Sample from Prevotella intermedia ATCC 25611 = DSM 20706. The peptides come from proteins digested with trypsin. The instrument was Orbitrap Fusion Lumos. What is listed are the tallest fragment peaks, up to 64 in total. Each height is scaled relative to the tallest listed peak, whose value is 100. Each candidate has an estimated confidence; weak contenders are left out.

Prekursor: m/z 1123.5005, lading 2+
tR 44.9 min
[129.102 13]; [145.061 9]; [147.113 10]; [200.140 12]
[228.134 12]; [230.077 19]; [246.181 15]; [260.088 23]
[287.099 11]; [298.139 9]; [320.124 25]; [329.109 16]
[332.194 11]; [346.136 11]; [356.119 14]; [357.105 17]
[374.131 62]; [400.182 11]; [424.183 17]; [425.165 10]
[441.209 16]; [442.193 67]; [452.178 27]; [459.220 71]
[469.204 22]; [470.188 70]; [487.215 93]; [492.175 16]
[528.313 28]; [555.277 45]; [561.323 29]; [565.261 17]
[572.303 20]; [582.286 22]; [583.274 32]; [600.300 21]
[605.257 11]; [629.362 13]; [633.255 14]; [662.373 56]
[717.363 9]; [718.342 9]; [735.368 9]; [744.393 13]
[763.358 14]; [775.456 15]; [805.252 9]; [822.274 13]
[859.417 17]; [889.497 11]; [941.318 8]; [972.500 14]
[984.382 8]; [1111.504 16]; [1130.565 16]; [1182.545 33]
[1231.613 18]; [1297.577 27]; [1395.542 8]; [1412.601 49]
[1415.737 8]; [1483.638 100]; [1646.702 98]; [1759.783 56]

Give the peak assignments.
mz,ion
129.10,y1-H2O
145.06,b2
147.11,y1
200.14,internal-NI-CO
228.13,internal-NI
230.08,internal-DN
246.18,y2
260.09,b3
287.10,internal-GDN
346.14,a4
356.12,b4-H2O
357.11,b4-NH3
374.13,b4
400.18,internal-GDNI
459.22,a5
469.20,b5-H2O
470.19,b5-NH3
487.22,b5
561.32,y5
572.30,a6
582.29,b6-H2O
583.27,b6-NH3
600.30,b6
662.37,y6
735.37,a7
763.36,b7
775.46,y7
889.50,y8
1111.50,y9
1182.55,y10
1297.58,y11
1412.60,y12
1483.64,y13
1646.70,y14
1759.78,y15

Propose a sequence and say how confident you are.
SGDNILYADDAC[+119.0041]NITSEVVK
Confidence: 90%

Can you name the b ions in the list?
b2, b3, b4, b5, b6 and b7.